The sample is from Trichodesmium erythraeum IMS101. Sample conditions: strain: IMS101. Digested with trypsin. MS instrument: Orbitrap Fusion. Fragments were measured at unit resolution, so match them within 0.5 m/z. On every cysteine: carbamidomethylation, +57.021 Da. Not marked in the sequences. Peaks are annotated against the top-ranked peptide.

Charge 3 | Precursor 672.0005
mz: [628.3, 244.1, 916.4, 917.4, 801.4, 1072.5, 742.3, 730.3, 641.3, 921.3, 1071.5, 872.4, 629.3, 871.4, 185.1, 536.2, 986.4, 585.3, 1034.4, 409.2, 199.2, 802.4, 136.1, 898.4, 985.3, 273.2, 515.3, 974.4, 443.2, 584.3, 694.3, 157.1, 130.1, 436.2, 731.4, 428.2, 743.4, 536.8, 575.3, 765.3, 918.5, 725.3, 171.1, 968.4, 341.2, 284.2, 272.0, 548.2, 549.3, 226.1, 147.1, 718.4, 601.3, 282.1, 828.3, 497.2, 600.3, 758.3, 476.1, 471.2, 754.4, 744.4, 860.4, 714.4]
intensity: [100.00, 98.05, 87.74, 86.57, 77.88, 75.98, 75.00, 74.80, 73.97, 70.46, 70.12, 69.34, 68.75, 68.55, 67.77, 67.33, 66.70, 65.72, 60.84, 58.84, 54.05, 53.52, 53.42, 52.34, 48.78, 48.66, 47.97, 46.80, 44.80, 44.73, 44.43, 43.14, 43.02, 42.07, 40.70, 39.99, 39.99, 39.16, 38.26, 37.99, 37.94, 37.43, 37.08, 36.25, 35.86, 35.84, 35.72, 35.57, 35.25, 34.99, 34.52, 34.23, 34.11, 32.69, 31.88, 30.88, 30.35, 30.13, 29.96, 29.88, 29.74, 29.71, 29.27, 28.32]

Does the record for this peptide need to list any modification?
No modification to report.

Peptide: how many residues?
17 amino acid residues.

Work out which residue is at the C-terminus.
Lysine (K).

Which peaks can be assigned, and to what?
y1 +K	147.1
y3 +YV	409.2
y6 +GTY	730.3
y7 +A	801.4
y8 +D	916.4
y12++	694.3
b5	628.3
b6 +N	742.3
b7 +E	871.4
b7++	436.2
a6	714.4
y9++ or b4	515.3
imm(Y)	136.1
y6 M+1	731.4
b6 M+1	743.4

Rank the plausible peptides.
QRETINENLDAGTYYVK (very high, 98%)

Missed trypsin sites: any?
1 (after R2).

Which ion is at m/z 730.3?
m/z 730.3: y6, the last 6 residues (GTYYVK), charge 1+.